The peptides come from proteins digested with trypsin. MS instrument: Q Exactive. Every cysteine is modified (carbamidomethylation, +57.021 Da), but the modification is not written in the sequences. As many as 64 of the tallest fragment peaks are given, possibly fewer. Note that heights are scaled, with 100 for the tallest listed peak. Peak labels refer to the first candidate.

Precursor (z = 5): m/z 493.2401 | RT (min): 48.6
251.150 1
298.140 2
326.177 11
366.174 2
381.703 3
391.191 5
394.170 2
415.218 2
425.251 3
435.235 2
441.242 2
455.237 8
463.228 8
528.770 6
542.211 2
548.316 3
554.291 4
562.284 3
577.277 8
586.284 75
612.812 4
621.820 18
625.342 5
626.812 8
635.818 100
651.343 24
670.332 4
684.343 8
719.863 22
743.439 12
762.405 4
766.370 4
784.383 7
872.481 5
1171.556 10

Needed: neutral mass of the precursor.
Mass (neutral) 2461.164 Da, computed as (m/z − 1.00728) × 5.

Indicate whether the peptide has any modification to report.
Negative.

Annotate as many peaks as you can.
425.251 y4, 554.291 y5, 651.343 y6, 766.370 y7, 625.342 b5, 762.405 b6, 381.703 b6(2+), 455.237 b7(2+), 528.770 b8(2+), 1171.556 b9, 586.284 b9(2+), 391.191 b9(3+), 635.818 b10(2+), 684.343 b11(2+), 719.863 b12(2+), 784.383 b13(2+), 577.277 b9-H2O(2+), 626.812 b10-H2O(2+), 251.150 int. HL, 298.140 int. PAE, 366.174 int. EVH, 463.228 int. PEVH, 542.211 int. PAEED

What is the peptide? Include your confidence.
1) RKPQDHFFDVPAEEDPEVHLG | near certain